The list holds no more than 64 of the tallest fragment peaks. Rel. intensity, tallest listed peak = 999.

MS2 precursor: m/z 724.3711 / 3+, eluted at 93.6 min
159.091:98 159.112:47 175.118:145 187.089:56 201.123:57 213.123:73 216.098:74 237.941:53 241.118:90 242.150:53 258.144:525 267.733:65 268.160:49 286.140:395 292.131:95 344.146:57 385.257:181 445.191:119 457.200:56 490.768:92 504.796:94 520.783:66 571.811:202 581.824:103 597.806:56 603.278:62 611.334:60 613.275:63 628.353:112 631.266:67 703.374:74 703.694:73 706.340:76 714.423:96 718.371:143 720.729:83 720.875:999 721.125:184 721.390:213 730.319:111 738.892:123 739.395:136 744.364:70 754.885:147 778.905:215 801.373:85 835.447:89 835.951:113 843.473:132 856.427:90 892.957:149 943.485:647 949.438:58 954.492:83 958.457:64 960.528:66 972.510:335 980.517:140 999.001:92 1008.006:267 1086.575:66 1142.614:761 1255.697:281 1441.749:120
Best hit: [+57.0215]-VETDIDWLGIEESNKPIR
Confidence: possible, 55%
Alternatives: VE[+57.0215]TDIDWLGIEESNKPIR [unlikely, 20%]
The site of the modification is ambiguous.
Observed mass: 2170.091 Da
Ions assigned (top candidate):
159.091 98 imm. W
159.112 47 unknown
175.118 145 y1
187.089 56 unknown
201.123 57 unknown
213.123 73 unknown
216.098 74 unknown
237.941 53 unknown
241.118 90 unknown
242.150 53 unknown
258.144 525 a2
267.733 65 unknown
268.160 49 unknown
286.140 395 b2
292.131 95 unknown
344.146 57 internal DID
385.257 181 y3
445.191 119 internal TDID
457.200 56 unknown
490.768 92 unknown
504.796 94 unknown
520.783 66 unknown
571.811 202 y10(2+)
581.824 103 unknown
597.806 56 unknown
603.278 62 unknown
611.334 60 unknown
613.275 63 unknown
628.353 112 y11(2+)
631.266 67 unknown
703.374 74 unknown
703.694 73 unknown
706.340 76 unknown
714.423 96 y6
718.371 143 precursor-H2O(3+)
720.729 83 unknown
720.875 999 unknown
721.125 184 unknown
721.390 213 y12(2+)
730.319 111 b6
738.892 123 unknown
739.395 136 unknown
744.364 70 unknown
754.885 147 unknown
778.905 215 y13(2+)
801.373 85 unknown
835.447 89 y14(2+)
835.951 113 y14(2+)+i
843.473 132 y7
856.427 90 unknown
892.957 149 y15(2+)
943.485 647 y16(2+)
949.438 58 unknown
954.492 83 y8-H2O
958.457 64 unknown
960.528 66 unknown
972.510 335 y8
980.517 140 unknown
999.001 92 b17(2+)
1008.006 267 y17(2+)
1086.575 66 unknown
1142.614 761 y10
1255.697 281 y11
1441.749 120 unknown

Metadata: Organism: Arabidopsis thaliana. enzyme=trypsin.